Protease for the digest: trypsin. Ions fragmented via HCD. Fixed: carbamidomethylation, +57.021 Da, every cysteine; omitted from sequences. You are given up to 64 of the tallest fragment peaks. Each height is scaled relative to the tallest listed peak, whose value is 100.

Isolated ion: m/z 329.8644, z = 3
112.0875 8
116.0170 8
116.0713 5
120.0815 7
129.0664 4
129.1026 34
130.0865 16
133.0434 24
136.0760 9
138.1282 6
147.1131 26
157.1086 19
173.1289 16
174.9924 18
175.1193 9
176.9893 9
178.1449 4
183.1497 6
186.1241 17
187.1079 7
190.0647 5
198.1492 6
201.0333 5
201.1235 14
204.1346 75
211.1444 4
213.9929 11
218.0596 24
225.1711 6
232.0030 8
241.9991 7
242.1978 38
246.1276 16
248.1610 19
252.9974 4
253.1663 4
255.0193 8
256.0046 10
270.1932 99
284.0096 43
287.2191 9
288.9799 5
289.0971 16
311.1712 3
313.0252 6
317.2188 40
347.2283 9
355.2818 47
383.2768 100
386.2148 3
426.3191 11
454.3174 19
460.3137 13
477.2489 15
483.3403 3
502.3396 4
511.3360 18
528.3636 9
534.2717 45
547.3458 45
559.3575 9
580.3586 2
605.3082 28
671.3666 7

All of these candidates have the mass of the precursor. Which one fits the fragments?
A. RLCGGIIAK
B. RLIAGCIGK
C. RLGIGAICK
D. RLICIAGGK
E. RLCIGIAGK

B, RLIAGCIGK. b and y ions with a match: 2 for A, 11 for B, 2 for C, 5 for D and 3 for E.

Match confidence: near certain
Interpreted peaks: 112.0875 Imm-R-NH3, 129.0664 internal AG, 129.1026 y1-H2O+, 130.0865 y1-NH3+, 133.0434 Imm-C(cam), 147.1131 y1+, 186.1241 y2-H2O+, 187.1079 y2-NH3+, 190.0647 internal GC-CO, 204.1346 y2+, 218.0596 internal GC, 242.1978 a2+, 253.1663 b2-NH3+, 270.1932 b2+, 289.0971 internal AGC, 317.2188 y3+, 355.2818 a3+, 383.2768 b3+, 426.3191 a4+, 454.3174 b4+, 477.2489 y4+, 483.3403 a5+, 511.3360 b5+, 534.2717 y5+, 605.3082 y6+, 671.3666 b6+